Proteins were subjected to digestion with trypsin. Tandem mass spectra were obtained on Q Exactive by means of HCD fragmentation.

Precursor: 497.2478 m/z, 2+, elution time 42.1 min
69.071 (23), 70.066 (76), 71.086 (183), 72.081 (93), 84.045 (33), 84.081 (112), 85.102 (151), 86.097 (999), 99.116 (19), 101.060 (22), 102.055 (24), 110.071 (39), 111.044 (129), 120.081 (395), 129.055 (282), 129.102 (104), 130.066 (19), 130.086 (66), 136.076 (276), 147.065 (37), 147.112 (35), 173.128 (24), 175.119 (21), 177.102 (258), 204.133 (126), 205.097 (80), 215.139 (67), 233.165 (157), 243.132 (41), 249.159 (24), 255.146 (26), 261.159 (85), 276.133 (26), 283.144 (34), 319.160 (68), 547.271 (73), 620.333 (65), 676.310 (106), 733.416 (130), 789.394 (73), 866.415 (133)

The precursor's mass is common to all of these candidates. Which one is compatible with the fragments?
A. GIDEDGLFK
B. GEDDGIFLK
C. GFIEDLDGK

Option C, GFIEDLDGK.

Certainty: secure
Peak annotations:
86.097 immonium L/I
120.081 immonium F
177.102 a2
233.165 int(FI-CO)
204.133 y2
84.081 immonium K-NH3
676.310 y6
129.102 y1-H2O
261.159 int(FI)
205.097 b2
789.394 y7
547.271 y5
319.160 y3
215.139 int(IE-CO)
130.086 y1-NH3
243.132 int(IE)
147.112 y1
84.045 immonium E-H2O
102.055 immonium E